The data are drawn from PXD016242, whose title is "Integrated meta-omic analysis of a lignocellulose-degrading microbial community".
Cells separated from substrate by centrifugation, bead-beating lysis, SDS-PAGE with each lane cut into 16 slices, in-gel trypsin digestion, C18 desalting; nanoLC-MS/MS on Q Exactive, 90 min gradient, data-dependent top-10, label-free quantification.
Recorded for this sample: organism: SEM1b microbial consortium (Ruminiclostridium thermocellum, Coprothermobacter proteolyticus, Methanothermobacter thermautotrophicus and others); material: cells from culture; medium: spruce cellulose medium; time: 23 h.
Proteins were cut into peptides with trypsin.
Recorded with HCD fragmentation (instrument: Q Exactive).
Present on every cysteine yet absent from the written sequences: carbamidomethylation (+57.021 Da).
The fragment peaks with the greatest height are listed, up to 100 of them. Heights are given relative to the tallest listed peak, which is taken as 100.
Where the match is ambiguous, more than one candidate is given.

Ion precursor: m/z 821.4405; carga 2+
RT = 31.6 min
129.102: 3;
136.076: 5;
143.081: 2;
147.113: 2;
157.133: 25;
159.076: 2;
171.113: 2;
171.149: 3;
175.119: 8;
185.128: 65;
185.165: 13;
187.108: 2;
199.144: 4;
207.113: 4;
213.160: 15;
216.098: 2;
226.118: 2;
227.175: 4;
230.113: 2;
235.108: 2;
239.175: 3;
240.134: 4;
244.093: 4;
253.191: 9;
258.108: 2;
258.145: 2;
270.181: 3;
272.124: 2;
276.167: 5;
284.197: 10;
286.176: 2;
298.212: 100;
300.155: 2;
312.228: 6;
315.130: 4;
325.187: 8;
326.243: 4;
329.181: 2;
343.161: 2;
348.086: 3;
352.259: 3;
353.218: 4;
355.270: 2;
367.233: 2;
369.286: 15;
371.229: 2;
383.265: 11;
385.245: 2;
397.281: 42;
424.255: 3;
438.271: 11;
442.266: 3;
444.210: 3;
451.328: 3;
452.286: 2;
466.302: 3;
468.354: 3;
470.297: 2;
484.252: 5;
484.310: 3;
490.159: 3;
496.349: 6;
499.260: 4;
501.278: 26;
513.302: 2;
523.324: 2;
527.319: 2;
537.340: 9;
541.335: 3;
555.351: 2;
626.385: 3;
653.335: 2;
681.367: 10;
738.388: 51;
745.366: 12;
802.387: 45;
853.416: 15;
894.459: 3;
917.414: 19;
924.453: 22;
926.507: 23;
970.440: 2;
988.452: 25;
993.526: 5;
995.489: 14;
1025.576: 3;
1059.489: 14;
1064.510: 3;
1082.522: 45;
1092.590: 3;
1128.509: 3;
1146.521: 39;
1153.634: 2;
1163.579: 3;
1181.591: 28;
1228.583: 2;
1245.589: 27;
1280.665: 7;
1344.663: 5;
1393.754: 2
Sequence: AILVVSAADGPM[Oxidation]PQTR [0.95]
Precursor mass error: +6.6 ppm
Intensity explained: 79%
Bond coverage: 12 of 15
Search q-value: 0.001
Neutral mass: 1640.866 Da
Specificity: one end was not made by the enzyme
Residues whose order the peaks leave open: A1-I2, P11-M12, P13-Q14
Fragment matches:
* 175.119 = y1
* 276.167 = y2
* 501.278 = y4
* 745.366 = y6
* 802.387 = y7
* 917.414 = y8
* 988.452 = y9
* 1059.489 = y10
* 1146.521 = y11
* 1245.589 = y12
* 1344.663 = y13
* 185.128 = b2
* 298.212 = b3
* 397.281 = b4
* 496.349 = b5
* 484.252 = y4-NH3
* 681.367 = y6-CH4SO
* 738.388 = y7-CH4SO
* 853.416 = y8-CH4SO
* 924.453 = y9-CH4SO
* 970.440 = y9-H2O
* 995.489 = y10-CH4SO
* 1082.522 = y11-CH4SO
* 1128.509 = y11-H2O
* 1181.591 = y12-CH4SO
* 1280.665 = y13-CH4SO
* 157.133 = a2
* 369.286 = a4
* 468.354 = a5
* 143.081 = int. AA
* 159.076 = int. SA
* 171.149 = int. VV-CO
* 185.165 = int. LV-CO
* 187.108 = int. VS
* 199.144 = int. VV
* 213.160 = int. LV
* 226.118 = int. PQ
* 227.175 = int. IL
* 230.113 = int. QT
* 240.134 = int. VSA-H2O
* 244.093 = int. ADG
* 258.108 = int. AAD
* 258.145 = int. VSA
* 286.176 = int. VVS
* 312.228 = int. LVV
* 315.130 = int. AADG
* 326.243 = int. ILV
* 329.181 = int. VSAA